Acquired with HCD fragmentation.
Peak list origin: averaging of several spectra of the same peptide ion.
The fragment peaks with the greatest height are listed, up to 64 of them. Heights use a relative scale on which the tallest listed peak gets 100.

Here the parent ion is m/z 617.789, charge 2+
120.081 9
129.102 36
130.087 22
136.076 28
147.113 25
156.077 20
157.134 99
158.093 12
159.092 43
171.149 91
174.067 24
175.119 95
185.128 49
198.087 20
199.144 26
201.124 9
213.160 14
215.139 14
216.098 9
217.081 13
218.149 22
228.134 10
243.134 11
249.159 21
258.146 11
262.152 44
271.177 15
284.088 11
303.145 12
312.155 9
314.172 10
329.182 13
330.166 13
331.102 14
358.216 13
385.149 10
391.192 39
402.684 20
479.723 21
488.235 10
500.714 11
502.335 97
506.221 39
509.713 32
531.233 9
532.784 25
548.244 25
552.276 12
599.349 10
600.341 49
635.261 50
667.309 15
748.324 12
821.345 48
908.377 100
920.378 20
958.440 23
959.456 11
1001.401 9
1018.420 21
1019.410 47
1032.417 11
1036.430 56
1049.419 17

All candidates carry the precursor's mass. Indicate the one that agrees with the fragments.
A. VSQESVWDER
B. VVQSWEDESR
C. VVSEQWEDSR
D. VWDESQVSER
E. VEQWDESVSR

Option B: VVQSWEDESR.

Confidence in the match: secure, 99%
Peak identities: 175.119 = y1, 262.152 = y2, 391.192 = y3, 506.221 = y4, 635.261 = y5, 821.345 = y6, 908.377 = y7, 1036.430 = y8, 199.144 = b2, 158.093 = y1-NH3, 1018.420 = y8-H2O, 1019.410 = y8-NH3, 509.713 = y8-H2O²⁺, 171.149 = a2, 198.087 = internal-QS-H2O, 216.098 = internal-QS, 217.081 = internal-ES, 228.134 = internal-VQ, 159.092 = immonium W